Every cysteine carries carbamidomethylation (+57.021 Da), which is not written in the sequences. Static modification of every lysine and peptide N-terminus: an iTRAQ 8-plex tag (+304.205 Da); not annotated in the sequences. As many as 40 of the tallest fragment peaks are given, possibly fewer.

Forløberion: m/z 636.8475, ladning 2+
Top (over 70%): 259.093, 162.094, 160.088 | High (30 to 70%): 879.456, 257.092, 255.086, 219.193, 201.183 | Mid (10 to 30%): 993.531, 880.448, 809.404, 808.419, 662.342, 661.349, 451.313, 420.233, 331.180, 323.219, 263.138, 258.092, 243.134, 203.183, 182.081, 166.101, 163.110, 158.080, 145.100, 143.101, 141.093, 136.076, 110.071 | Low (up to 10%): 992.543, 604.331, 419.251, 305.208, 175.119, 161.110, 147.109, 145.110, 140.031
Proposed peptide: NGQGFALVY
Assignment confidence: high
Mods: only the fixed ones
Elemental formula: C52[13C]7H89N14[15N]O16
Calculated mass: 1271.6817 Da
Mass error: -1.0 ppm
Intensity explained: 20%
Order taken from the database: G2-Q3
Explained peaks: 136.076 Imm-Y | 182.081 y1 | 263.138 y2-H2O | 305.208 cleaved tag | 419.251 b1 | 604.331 b3 | 661.349 b4 | 808.419 b5 | 879.456 b6 | 992.543 b7

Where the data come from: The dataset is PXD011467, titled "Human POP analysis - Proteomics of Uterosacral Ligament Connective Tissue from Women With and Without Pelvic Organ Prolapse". The specimen is from Homo sapiens. Experimental condition: material: uterosacral ligament connective tissue. The protease here was trypsin. Instrument for these spectra: Q Exactive.